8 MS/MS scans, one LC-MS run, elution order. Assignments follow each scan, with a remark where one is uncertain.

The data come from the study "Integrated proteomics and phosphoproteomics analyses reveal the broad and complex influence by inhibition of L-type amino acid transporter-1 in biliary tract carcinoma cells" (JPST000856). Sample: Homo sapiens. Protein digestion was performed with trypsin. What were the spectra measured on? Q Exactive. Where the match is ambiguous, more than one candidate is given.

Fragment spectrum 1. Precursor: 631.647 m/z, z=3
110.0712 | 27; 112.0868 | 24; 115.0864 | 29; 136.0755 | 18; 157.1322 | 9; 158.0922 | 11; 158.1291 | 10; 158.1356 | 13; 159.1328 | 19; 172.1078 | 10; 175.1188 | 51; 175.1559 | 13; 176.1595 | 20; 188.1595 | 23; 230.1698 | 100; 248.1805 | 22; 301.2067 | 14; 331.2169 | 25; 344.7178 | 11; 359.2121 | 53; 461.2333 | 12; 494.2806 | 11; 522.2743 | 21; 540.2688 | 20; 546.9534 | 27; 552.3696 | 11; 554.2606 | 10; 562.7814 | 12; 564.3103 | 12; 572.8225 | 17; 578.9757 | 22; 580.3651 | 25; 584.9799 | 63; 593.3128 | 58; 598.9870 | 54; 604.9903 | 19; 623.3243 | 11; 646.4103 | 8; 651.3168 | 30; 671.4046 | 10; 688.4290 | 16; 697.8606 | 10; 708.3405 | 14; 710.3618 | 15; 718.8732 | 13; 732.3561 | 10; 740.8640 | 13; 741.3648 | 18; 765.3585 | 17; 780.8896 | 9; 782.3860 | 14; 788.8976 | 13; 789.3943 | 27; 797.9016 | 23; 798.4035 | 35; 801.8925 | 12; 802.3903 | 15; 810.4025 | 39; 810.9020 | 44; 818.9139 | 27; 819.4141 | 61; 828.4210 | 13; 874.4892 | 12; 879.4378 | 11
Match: (tmt)-EYEGGRGESS(ph)K(tmt)R (favoured) or (tmt)-EYEGGRGES(ph)SK(tmt)R (outside chance)
The peaks do not settle the modification site.
Fragment ions (first sequence):
tag ion 230.1698
parent-H3PO4(3+) 598.9870
b1 359.2121
y1 175.1188
b3 651.3168
a1 331.2169
immonium R-NH3 112.0868
b2 522.2743
immonium Y 136.0755
b5 765.3585
y9-H3PO4(2+) 572.8225
y4-H3PO4 688.4290
b4 708.3405
y11-H3PO4(2+) 718.8732
y6-H3PO4 874.4892
b6(2+) 461.2333
a2 494.2806
y1-NH3 158.0922
a3 623.3243
y4-H3PO4(2+) 344.7178
b8(2+) 554.2606

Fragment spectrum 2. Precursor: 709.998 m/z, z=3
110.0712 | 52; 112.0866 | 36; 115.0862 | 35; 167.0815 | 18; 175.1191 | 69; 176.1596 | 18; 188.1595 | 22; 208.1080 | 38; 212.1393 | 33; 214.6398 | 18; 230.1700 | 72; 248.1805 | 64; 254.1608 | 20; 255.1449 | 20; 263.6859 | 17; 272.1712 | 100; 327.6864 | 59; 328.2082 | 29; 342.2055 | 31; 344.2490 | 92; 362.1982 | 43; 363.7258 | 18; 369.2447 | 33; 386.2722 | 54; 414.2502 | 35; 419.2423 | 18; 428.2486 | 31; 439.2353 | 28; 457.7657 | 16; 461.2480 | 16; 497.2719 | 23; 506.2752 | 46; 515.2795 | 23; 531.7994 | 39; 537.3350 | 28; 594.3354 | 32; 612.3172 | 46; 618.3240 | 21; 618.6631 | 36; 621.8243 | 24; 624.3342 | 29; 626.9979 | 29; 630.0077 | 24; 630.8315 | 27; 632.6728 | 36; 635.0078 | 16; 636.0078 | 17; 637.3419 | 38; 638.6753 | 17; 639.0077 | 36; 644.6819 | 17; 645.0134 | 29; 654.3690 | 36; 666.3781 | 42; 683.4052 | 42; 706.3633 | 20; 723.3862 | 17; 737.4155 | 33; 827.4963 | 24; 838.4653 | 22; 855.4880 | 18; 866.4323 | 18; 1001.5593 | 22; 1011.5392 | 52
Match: (tmt)-RPAEATSS(ph)PTS(ph)PERPR (probable)
Calculated mass: 2126.9714 Da | Cleavages seen: 7 of 15 | Order taken from the database: P2-E4, A5-T6, S7-S11, P12-E13
Fragment ions:
y2 272.1712
tag ion 230.1700
y1 175.1191
y5(2+) 327.6864
b1 386.2722
b8-H3PO4 1011.5392
b8-H3PO4(2+) 506.2752
y6-H3PO4(2+) 362.1982
b4 683.4052
b4-NH3 666.3781
y5-NH3 637.3419
immonium R-NH3 112.0866
y5 654.3690
b5-NH3 737.4155
b6(2+) 428.2486
b4(2+) 342.2055
b3-NH3 537.3350
a6 827.4963
b6-NH3 838.4653
y2-NH3 255.1449
y2-H2O 254.1608
b6 855.4880
b6-H2O(2+) 419.2423
y3(2+) 214.6398
y6-H3PO4 723.3862
y8-H3PO4(2+) 461.2480

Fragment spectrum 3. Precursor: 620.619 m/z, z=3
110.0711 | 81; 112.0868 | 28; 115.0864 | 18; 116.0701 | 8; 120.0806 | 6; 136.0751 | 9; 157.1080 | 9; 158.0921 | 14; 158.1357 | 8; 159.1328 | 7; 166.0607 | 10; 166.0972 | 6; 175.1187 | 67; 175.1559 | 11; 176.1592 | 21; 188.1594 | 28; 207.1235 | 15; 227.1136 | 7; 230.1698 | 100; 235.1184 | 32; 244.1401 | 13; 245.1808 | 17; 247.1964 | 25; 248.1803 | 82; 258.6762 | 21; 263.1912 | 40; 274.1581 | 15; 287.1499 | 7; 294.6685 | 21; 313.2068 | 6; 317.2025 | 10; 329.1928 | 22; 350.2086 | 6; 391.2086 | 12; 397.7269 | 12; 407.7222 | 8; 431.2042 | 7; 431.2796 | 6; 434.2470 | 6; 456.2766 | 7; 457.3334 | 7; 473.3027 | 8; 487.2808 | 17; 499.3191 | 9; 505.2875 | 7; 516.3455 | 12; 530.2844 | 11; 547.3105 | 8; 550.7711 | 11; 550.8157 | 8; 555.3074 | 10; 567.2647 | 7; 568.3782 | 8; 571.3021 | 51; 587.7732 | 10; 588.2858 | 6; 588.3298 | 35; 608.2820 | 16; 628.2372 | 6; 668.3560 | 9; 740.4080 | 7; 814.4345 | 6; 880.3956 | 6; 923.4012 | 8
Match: (tmt)-SRDPHYDDFRS(ph)R (secure)
Calculated mass: 1858.8315 Da | Cleavages seen: 6 of 11 | Order taken from the database: P4-D7, F9-S11
Fragment ions:
tag ion 230.1698
immonium H 110.0711
y1 175.1187
b3-NH3 571.3021
b3 588.3298
immonium R-NH3 112.0868
b3(2+) 294.6685
b8(2+) 608.2820
y4-H3PO4(2+) 274.1581
y1-NH3 158.0921
y2-H3PO4 244.1401
b7(2+) 550.7711
y9-H3PO4(2+) 587.7732
b1 317.2025
b4-NH3 668.3560
immonium Y 136.0751
y1-H2O 157.1080
y4-H3PO4 547.3105
b2 473.3027
b2-NH3 456.2766
immonium F 120.0806
internal PHYDD 628.2372

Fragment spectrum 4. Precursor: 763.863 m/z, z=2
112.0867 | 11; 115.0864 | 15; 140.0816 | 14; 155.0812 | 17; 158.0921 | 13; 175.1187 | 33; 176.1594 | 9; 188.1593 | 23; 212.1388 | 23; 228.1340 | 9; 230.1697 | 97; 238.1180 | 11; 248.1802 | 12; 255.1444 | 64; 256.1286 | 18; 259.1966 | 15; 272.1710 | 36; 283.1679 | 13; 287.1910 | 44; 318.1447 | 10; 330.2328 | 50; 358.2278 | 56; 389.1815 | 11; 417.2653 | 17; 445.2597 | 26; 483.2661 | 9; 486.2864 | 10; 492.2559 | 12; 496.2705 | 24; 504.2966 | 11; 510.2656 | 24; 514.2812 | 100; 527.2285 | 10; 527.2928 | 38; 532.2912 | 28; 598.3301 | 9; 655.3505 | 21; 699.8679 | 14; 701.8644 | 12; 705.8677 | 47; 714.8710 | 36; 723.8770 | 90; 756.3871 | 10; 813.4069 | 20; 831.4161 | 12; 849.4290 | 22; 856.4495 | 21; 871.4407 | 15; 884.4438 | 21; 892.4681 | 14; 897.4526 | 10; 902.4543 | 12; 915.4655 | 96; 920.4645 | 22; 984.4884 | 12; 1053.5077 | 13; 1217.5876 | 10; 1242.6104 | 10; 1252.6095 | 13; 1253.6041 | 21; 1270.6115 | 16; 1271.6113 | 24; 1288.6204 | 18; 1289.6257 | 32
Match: (tmt)-GASS(ph)PYGAPGTPR (secure)
Calculated mass: 1525.7129 Da | Cleavages seen: 9 of 12 | Order taken from the database: P5-Y6, P9-T11
Fragment ions:
b4-H3PO4 514.2812
tag ion 230.1697
y9 915.4655
y2-NH3 255.1444
b2 358.2278
a2 330.2328
b1 287.1910
y5 527.2928
y2 272.1710
parent-H3PO4(2+) 714.8710
y1 175.1187
b3 445.2597
y5-NH3 510.2656
y7 655.3505
internal PGT 256.1286
internal PG 155.0812
a3 417.2653
a1 259.1966
y1-NH3 158.0921
b8-H3PO4 902.4543
b7-H3PO4 831.4161
y10-H3PO4 984.4884
immonium R-NH3 112.0867
internal PYGA 389.1815
internal PGT-H2O 238.1180
y9-H2O 897.4526
internal PYG 318.1447
y6 598.3301

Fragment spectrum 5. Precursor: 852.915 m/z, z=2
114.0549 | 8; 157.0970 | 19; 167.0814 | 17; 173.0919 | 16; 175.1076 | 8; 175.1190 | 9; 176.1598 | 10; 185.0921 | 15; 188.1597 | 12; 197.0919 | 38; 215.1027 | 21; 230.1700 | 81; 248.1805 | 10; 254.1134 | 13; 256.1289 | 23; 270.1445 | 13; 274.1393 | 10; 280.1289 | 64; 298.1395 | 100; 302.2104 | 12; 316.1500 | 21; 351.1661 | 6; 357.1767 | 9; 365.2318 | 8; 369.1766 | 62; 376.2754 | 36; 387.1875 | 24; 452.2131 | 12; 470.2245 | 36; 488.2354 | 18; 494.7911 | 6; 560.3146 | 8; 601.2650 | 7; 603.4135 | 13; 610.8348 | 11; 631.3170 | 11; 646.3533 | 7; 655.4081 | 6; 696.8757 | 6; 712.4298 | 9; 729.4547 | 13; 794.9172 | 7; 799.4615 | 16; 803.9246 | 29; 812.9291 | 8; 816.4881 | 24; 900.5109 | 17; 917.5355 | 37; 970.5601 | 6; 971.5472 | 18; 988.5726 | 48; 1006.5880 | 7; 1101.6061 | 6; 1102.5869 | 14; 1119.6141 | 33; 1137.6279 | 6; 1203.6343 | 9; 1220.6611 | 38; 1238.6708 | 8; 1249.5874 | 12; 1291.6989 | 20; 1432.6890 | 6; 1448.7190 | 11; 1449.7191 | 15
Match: (ac)-ATTATMATSGS(ph)ARK(tmt) (secure)
Calculated mass: 1703.8116 Da | Cleavages seen: 7 of 13 | Order taken from the database: M6-S11, A12-R13
Fragment ions:
b3-H2O 298.1395
tag ion 230.1700
b4-H2O 369.1766
y8-H3PO4 988.5726
b2-H2O 197.0919
y10-H3PO4 1220.6611
y7-H3PO4 917.5355
y1 376.2754
b5-H2O 470.2245
y9-H3PO4 1119.6141
parent-H3PO4(2+) 803.9246
b4 387.1875
y6-H3PO4 816.4881
internal TTA-H2O 256.1289
b3 316.1500
b2 215.1027
y11-H3PO4 1291.6989
b5 488.2354
internal TA 173.0919
y5-H3PO4 729.4547
y3 603.4135
y10-H3PO4(2+) 610.8348
internal TTA 274.1393
b1 114.0549
y9-H3PO4(2+) 560.3146
y11-H3PO4(2+) 646.3533
b6-H2O 601.2650
y12-H3PO4(2+) 696.8757
y8-H3PO4(2+) 494.7911

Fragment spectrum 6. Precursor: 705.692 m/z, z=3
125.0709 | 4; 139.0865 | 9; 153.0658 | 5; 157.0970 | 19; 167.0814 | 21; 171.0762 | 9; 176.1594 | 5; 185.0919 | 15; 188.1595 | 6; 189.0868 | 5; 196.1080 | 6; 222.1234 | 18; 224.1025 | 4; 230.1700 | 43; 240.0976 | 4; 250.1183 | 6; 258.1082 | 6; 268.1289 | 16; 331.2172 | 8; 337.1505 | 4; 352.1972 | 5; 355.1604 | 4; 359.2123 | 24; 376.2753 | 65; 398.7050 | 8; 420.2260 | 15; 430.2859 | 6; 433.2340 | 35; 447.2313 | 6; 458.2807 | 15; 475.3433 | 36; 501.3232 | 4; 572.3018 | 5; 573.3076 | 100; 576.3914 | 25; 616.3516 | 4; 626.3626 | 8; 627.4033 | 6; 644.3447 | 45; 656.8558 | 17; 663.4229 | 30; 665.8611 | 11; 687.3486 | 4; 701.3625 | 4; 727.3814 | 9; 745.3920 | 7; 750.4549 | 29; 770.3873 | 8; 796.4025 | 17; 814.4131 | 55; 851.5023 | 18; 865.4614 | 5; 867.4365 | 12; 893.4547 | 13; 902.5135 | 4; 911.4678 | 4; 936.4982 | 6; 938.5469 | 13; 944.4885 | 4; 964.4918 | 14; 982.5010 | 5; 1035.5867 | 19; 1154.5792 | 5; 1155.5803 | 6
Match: (tmt)-EVDATS(ph)PAPSTSSTVK(tmt) (secure)
Calculated mass: 2114.0550 Da | Cleavages seen: 12 of 15 | Order taken from the database: S6-A8, P9-S10
Fragment ions:
b3 573.3076
y1 376.2753
b6-H3PO4 814.4131
b4 644.3447
tag ion 230.1700
y2 475.3433
y4 663.4229
y5 750.4549
y3 576.3914
b1 359.2123
internal PS-H2O 167.0814
internal PS-CO 157.0970
y8 1035.5867
y6 851.5023
internal PS 185.0919
b2 458.2807
b5-H2O 727.3814
internal ST-H2O 171.0762
a1 331.2172
b5 745.3920
a2 430.2859
b8-H3PO4 982.5010
internal ST 189.0868
a4 616.3516
b7-H3PO4 911.4678

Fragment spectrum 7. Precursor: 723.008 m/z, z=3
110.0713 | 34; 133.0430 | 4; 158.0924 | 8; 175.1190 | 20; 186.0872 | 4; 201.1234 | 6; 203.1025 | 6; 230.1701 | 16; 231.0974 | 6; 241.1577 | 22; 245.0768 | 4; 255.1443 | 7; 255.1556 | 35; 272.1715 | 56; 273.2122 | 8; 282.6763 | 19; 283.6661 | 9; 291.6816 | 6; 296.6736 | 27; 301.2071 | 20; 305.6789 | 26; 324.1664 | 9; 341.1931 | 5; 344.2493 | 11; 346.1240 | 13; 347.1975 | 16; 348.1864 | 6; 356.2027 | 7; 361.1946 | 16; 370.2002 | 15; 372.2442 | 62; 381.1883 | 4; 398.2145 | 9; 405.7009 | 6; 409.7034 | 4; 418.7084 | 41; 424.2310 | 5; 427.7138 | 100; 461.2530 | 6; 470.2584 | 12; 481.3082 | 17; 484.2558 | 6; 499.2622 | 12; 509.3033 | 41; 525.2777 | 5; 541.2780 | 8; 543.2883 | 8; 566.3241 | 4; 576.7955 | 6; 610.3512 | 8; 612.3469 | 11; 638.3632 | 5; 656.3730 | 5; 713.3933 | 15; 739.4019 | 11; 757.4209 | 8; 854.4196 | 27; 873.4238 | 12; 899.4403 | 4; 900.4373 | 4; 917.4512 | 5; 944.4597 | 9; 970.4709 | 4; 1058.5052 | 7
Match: (tmt)-AAHTEDINAC(cam)TLTTS(ph)PR (probable)
Calculated mass: 2165.9979 Da | Cleavages seen: 11 of 16 | Order taken from the database: C10-S15
Fragment ions:
b6(2+) 427.7138
b2 372.2442
y2 272.1715
b3 509.3033
b6-H2O(2+) 418.7084
b3(2+) 255.1556
immonium H 110.0713
b6 854.4196
b4-H2O(2+) 296.6736
b4(2+) 305.6789
y1 175.1190
b1 301.2071
a3 481.3082
b5-H2O(2+) 361.1946
tag ion 230.1701
b5(2+) 370.2002
internal TED 346.1240
a2 344.2493
y7-H3PO4 757.4209
b8(2+) 541.2780
b4 610.3512
y5-H3PO4 543.2883
a1 273.2122
y1-NH3 158.0924
y2-NH3 255.1443
internal TT 203.1025
internal TE 231.0974
b9(2+) 576.7955
b7(2+) 484.2558
y3-H3PO4 341.1931
y8-H3PO4 917.4512
y6-H3PO4 656.3730
internal NA 186.0872
immonium C(cam) 133.0430
b15-H3PO4(2+) 899.4403
internal ED 245.0768

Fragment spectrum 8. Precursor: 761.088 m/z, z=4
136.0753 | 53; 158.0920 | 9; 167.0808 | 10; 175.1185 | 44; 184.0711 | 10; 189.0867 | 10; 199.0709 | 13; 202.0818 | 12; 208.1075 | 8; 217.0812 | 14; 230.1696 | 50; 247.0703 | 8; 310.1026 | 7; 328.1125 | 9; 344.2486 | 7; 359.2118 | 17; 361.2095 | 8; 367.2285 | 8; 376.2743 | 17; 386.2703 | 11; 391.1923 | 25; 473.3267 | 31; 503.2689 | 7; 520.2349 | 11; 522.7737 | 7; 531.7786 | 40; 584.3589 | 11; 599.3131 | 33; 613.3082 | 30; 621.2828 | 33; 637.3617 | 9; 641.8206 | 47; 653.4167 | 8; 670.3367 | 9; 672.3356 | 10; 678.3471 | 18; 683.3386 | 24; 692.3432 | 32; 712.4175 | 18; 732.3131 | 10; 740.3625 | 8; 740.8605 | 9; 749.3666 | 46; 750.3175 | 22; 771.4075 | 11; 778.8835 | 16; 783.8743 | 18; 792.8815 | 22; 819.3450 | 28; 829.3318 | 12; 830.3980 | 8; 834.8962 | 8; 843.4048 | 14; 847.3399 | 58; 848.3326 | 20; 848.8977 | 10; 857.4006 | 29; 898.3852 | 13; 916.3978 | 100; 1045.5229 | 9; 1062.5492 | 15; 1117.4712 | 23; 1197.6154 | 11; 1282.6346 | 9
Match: (tmt)-RGPNYTSGYGTNSELSNPS(ph)ETESER (secure)
Calculated mass: 3040.3250 Da | Cleavages seen: 14 of 24 | Order taken from the database: G2-S7, L15-S19, S23-E24
Fragment ions:
y8-H3PO4 916.3978
immonium Y 136.0753
tag ion 230.1696
b10(2+) 641.8206
b12(2+) 749.3666
y1 175.1185
b8(2+) 531.7786
y5 621.2828
b11(2+) 692.3432
b9(2+) 613.3082
b14(2+) 857.4006
y7-H3PO4 819.3450
y3 391.1923
b11-H2O(2+) 683.3386
y10-H3PO4 1117.4712
b13(2+) 792.8815
y6 750.3175
b13-H2O(2+) 783.8743
b8 1062.5492
internal SE 217.0812
internal SE-H2O 199.0709
internal NS 202.0818
b1 386.2703
y4 520.2349
y6-H2O 732.3131
internal NS-H2O 184.0711
internal TS 189.0867
y1-NH3 158.0920
b12-H2O(2+) 13C 740.8605
b10 1282.6346
b8-NH3 1045.5229
b4-NH3 637.3617
b12-H2O(2+) 740.3625
b8-H2O(2+) 522.7737
b7(2+) 503.2689